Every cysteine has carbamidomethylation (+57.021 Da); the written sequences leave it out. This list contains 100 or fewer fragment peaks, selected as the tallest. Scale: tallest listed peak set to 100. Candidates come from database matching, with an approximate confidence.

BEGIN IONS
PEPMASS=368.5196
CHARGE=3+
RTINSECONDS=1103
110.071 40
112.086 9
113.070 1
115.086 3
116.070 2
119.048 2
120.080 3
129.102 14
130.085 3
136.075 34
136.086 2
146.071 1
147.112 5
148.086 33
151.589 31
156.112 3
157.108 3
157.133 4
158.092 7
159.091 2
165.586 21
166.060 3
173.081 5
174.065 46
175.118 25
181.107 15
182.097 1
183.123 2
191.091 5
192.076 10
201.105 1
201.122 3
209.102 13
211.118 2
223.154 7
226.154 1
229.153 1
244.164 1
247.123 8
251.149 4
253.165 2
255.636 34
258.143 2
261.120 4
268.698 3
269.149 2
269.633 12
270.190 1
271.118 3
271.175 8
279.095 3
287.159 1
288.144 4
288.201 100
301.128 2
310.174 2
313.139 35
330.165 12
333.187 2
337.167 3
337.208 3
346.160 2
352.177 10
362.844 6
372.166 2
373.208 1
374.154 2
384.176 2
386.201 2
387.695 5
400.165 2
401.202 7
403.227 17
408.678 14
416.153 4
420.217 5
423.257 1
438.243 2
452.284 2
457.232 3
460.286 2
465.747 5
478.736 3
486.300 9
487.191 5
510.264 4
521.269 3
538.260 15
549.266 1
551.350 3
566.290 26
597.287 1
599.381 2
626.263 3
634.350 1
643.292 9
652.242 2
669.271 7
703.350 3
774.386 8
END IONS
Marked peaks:
175.12  y1 +R
288.20  y2 +L
403.23  y3 +D
703.35  y6 +GWG
352.18  y6 2+
774.39  y7 +A
387.70  y7 2+
201.12  b2 +VT
330.17  b3 +E
401.20  b4 +A
157.11  y1-H2O
158.09  y1-NH3
270.19  y2-H2O
271.18  y2-NH3
386.20  y3-NH3
373.21  a4
362.84  p-NH3 3+
301.13  internal-GWG
372.17  internal-AGWG
416.15  internal-GWGD
112.09  immonium R-NH3
159.09  immonium W
Assignment: VTEAGWGDLR, probability 65%; else VTEAGWDGLR, probability 10%
Neutral mass: 1102.537 Da

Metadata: Digestion of the proteins employed trypsin. Mass spectrometer: Q Exactive HF-X.